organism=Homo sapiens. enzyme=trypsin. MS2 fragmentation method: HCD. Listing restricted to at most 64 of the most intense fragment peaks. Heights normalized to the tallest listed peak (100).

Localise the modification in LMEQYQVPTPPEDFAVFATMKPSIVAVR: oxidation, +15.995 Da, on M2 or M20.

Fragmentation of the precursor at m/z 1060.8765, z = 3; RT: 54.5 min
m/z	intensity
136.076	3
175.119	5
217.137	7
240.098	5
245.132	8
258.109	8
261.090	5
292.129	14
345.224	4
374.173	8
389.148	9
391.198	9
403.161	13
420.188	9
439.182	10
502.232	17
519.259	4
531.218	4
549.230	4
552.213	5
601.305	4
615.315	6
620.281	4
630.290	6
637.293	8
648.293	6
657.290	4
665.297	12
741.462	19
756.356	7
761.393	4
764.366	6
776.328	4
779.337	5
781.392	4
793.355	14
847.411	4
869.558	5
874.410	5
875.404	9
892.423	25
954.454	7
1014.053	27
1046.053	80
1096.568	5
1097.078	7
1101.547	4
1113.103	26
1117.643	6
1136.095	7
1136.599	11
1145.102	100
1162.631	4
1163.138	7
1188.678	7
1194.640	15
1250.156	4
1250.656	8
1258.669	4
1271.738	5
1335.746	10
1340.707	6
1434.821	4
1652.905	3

The fragment evidence, b7 at 892.423, y19^2 at 1046.053 and y21^2 at 1145.102, agrees with M20 but not with M2. The site is M20: LMEQYQVPTPPEDFAVFATM[+15.9949]KPSIVAVR.

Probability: 99%
Assignments:
1145.102: y21^2
1046.053: y19^2
1014.053: y19-CH4SO^2
1113.103: y21-CH4SO^2
892.423: b7
741.462: y7
502.232: b4
1194.640: y22^2
292.129: internal-QY
793.355: b6
665.297: b5
1136.599: y21-NH3^2
1335.746: y12
439.182: internal-PPED
875.404: b7-NH3
389.148: internal-MEQ
391.198: internal-YQV
420.188: internal-QYQ
258.109: internal-EQ
245.132: b2
374.173: b3
1250.656: y23-NH3^2 M+1
1097.078: y20^2 M+1
217.137: a2
1188.678: y11
1136.095: y21-H2O^2
1163.138: y22-CH4SO^2 M+1
1117.643: y10
240.098: internal-EQ-H2O
552.213: internal-MEQY
869.558: y8
175.119: y1
874.410: b7-H2O
261.090: internal-ME
1096.568: y20^2
1434.821: y13
1250.156: y23-NH3^2
1162.631: y22-CH4SO^2
776.328: b6-NH3
549.230: internal-EQYQ
657.290: internal-PPEDFA
345.224: y3
1258.669: y23^2
519.259: internal-QYQV
1652.905: y15
136.076: Imm-Y